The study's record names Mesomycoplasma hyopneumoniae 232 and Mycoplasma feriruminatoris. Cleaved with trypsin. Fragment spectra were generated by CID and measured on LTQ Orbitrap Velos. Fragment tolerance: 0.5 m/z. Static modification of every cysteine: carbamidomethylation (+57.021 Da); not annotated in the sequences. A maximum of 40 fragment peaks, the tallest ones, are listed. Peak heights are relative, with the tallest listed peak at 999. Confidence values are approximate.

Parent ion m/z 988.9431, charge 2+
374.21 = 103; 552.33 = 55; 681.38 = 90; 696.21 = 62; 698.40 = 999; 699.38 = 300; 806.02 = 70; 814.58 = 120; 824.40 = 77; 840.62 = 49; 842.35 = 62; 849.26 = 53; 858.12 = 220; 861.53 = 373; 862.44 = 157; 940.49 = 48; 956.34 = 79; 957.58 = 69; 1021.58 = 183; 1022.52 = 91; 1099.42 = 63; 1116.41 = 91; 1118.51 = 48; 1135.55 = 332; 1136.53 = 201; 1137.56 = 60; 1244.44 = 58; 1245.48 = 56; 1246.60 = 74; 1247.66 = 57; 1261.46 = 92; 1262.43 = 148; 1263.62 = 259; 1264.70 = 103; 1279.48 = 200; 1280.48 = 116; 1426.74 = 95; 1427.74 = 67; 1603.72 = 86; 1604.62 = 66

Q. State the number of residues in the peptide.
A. It contains 17 residues.

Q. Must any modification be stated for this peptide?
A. No modification to report.

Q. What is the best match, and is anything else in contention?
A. DFSGGSYQNCYPNLNIK
Est. probability: 0.99

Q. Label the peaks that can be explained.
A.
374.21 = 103 [y3]; 552.33 = 55 [?]; 681.38 = 90 [y6-NH3]; 696.21 = 62 [b7-H2O]; 698.40 = 999 [y6]; 699.38 = 300 [y6 M+1]; 806.02 = 70 [?]; 814.58 = 120 [y14(2+)]; 824.40 = 77 [b8-H2O]; 840.62 = 49 [?]; 842.35 = 62 [b8]; 849.26 = 53 [?]; 858.12 = 220 [y15(2+)]; 861.53 = 373 [y7]; 862.44 = 157 [y7 M+1]; 940.49 = 48 [?]; 956.34 = 79 [b9]; 957.58 = 69 [?]; 1021.58 = 183 [y8]; 1022.52 = 91 [y8 M+1]; 1099.42 = 63 [b10-NH3]; 1116.41 = 91 [b10]; 1118.51 = 48 [y9-NH3]; 1135.55 = 332 [y9]; 1136.53 = 201 [y9 M+1]; 1137.56 = 60 [?]; 1244.44 = 58 [?]; 1245.48 = 56 [?]; 1246.60 = 74 [y10-NH3]; 1247.66 = 57 [y10-NH3 M+1]; 1261.46 = 92 [b11-H2O]; 1262.43 = 148 [b11-NH3]; 1263.62 = 259 [y10]; 1264.70 = 103 [y10 M+1]; 1279.48 = 200 [b11]; 1280.48 = 116 [b11 M+1]; 1426.74 = 95 [y11]; 1427.74 = 67 [y11 M+1]; 1603.72 = 86 [b14]; 1604.62 = 66 [b14 M+1]

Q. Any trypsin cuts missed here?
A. No missed sites.

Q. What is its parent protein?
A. Alkaline amylopullulanas (mhp605, Q5ZZV2, Mesomycoplasma hyopneumoniae), residues 513 to 529.

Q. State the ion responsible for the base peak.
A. m/z 698.40 is identified as y6, representing the last 6 residues (PNLNIK), charge 1+.

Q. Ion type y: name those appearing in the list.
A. y3, y6, y7, y8, y9, y10, y11, y14 and y15.